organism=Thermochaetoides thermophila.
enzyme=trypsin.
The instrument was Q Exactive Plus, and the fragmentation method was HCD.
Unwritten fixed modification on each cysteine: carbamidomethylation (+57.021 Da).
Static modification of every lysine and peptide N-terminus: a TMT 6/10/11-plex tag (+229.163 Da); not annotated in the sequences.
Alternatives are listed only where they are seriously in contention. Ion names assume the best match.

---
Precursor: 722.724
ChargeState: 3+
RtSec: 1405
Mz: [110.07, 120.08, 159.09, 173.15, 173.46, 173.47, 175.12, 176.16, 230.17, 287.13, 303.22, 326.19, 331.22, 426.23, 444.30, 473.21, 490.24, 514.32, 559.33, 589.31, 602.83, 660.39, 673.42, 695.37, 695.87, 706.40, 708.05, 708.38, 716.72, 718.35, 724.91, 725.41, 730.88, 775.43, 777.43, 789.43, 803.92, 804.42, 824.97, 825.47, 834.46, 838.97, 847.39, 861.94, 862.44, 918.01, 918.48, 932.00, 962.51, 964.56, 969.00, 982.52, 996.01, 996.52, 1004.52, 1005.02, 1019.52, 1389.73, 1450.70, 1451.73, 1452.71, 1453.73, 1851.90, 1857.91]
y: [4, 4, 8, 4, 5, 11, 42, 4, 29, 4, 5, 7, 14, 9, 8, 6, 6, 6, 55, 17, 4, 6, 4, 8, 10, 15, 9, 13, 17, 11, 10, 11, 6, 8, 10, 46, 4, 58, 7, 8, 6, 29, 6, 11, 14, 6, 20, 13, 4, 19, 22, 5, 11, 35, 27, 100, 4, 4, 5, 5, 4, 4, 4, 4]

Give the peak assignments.
m/z 120.08: imm(F)
m/z 159.09: imm(W)
m/z 175.12: y1
m/z 230.17: intact tag
m/z 287.13: y2-NH3
m/z 303.22: a1
m/z 331.22: b1
m/z 444.30: b2
m/z 473.21: y3-NH3
m/z 490.24: y3
m/z 559.33: b3
m/z 589.31: y4
m/z 602.83: y7^2
m/z 660.39: b8^2
m/z 695.37: y9^2
m/z 695.87: y9^2 isotope
m/z 706.40: b4
m/z 716.72: p-H2O^3
m/z 718.35: y5
m/z 724.91: b9^2
m/z 725.41: b9^2 isotope
m/z 730.88: y10^2
m/z 777.43: b5
m/z 789.43: b10^2
m/z 804.42: y11^2
m/z 834.46: b6
m/z 838.97: b11^2
m/z 847.39: y6
m/z 861.94: y12^2
m/z 862.44: y12^2 isotope
m/z 918.48: y13^2
m/z 932.00: b12^2
m/z 962.51: b7
m/z 996.52: b13^2
m/z 1389.73: y9

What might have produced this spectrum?
  TIDFAGQKEEVWER	very high, 99%